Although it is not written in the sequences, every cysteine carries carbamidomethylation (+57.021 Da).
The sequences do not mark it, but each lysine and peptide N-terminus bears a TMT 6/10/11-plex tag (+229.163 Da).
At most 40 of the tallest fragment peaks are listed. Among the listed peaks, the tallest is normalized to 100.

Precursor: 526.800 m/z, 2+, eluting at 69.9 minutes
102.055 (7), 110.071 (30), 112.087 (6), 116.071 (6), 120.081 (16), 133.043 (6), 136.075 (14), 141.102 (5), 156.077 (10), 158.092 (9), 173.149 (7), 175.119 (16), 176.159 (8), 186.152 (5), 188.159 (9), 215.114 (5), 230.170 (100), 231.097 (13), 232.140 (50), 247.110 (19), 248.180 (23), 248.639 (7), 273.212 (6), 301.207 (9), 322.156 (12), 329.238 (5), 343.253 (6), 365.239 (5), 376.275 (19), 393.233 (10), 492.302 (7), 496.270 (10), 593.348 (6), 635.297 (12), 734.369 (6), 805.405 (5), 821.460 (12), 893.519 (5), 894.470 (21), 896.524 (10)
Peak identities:
mz,ion
112.087,R-NH3 immonium
136.075,Y immonium
158.092,y1-NH3
175.119,y1
215.114,y2-NH3
230.170,cleaved tag
232.140,y2
365.239,a1
393.233,b1
492.302,b2
593.348,b3
821.460,b5
Sequence: YVTLDGR (confidence 0.98)
Calculated mass: 1051.5865 Da
Intensity explained: 45%
Cleavages seen: 5 of 6
Protein match: Fc gamma binding protein (FCGBP, A0A3Q2I7S8)
Observed mass: 1051.585 Da
Residues the ladder does not order: L4-D5

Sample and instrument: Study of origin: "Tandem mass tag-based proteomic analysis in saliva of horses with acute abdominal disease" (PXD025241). Source organism: Equus caballus. Experimental condition: material: saliva; mixed conditions: acute abdominal disease and healthy horses with pooled internal standard. Proteolytic enzyme: trypsin. MS used: Q Exactive Plus.